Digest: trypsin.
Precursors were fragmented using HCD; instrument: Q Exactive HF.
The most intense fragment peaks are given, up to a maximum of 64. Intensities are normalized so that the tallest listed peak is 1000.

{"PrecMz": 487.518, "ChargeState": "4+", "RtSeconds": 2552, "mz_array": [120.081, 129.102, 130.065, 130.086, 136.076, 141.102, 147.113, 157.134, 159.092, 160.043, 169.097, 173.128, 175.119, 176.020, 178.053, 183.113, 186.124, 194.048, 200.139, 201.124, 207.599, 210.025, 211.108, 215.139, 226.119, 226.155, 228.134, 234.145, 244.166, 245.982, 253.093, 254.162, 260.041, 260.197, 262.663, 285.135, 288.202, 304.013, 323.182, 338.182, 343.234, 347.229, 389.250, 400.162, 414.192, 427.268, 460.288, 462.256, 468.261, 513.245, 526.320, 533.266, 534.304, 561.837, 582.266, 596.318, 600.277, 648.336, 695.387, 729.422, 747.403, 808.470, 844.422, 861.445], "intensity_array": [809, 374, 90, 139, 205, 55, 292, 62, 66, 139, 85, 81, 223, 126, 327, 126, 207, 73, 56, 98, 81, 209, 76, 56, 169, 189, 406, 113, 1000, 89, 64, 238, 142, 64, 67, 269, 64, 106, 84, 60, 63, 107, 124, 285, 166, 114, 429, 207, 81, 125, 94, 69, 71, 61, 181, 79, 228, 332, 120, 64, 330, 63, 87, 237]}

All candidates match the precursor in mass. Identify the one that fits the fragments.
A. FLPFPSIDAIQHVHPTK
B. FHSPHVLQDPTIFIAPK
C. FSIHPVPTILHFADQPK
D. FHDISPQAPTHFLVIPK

FHDISPQAPTHFLVIPK (D).

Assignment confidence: 99%
Peak annotations: 120.08 imm F | 129.10 y1-H2O+ | 130.09 y1-NH3+ | 147.11 y1+ | 226.16 y2-H2O+ | 244.17 y2+ | 285.14 b2+ | 400.16 b3+ | 427.27 y7++ | 513.25 b4+ | 526.32 y9++ | 561.84 y10++ | 582.27 b5-H2O+ | 596.32 int PTHFL | 600.28 b5+ | 695.39 int PTHFLV